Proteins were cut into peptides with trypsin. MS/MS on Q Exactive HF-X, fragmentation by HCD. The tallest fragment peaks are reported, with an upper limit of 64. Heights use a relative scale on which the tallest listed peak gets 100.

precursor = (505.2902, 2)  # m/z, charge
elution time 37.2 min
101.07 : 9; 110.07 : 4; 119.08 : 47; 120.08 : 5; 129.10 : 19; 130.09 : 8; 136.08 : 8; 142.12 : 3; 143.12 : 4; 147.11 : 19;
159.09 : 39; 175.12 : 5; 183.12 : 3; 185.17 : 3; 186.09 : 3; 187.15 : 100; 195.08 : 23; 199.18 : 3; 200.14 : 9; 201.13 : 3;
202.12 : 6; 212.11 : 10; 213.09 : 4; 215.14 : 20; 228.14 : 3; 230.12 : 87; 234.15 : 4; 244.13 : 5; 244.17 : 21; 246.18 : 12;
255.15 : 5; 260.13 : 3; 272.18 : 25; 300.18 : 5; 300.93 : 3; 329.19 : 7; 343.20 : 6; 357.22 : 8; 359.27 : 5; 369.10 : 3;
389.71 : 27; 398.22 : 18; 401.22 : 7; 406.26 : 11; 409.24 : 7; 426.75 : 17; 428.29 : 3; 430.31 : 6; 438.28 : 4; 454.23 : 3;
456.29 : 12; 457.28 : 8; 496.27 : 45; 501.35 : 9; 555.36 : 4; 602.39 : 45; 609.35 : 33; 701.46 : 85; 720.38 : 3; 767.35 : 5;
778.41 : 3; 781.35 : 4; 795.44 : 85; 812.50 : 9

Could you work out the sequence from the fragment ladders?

Precursor at m/z 505.2902 and 2+, hence neutral mass 1008.566 Da.

The y series goes from the C-terminus, and its starting value is water plus a proton (19.018):
y1 175.12: +156.10 = R
y2 272.18: +97.06 = P
y3 409.24: +137.06 = H
y4 496.27: +87.03 = S
y5 609.35: +113.08 = L/I
y6 795.44: +186.09 = W
MH+ exceeds the last y ion by 214.13, corresponding to a gap (could be L/I + T, in either order)

Start at 1.007 (a proton) and follow the b series from the N-terminus:
b2 215.14: +214.13 = a gap (could be L/I + T, in either order)
b3 401.22: +186.08 = W

Sequence with mass gaps: [gap 214.13]WLSHPR. L is written for L/I.

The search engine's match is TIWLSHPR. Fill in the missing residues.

- TI: calculated 214.132, observed 214.13
Peptide mass: 1008.550 Da (calculated).

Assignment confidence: near certain
Peak annotations:
m/z 175.12: y(1)
m/z 272.18: y(2)
m/z 409.24: y(3)
m/z 496.27: y(4)
m/z 609.35: y(5)
m/z 795.44: y(6)
m/z 398.22: y(6)²⁺
m/z 215.14: b(2)
m/z 401.22: b(3)
m/z 255.15: y(2)-NH3
m/z 778.41: y(6)-NH3
m/z 389.71: y(6)-NH3²⁺
m/z 187.15: a(2)
m/z 183.12: internal-LS-H2O
m/z 201.13: internal-LS
m/z 300.18: internal-IW
m/z 110.07: Imm-H
m/z 159.09: Imm-W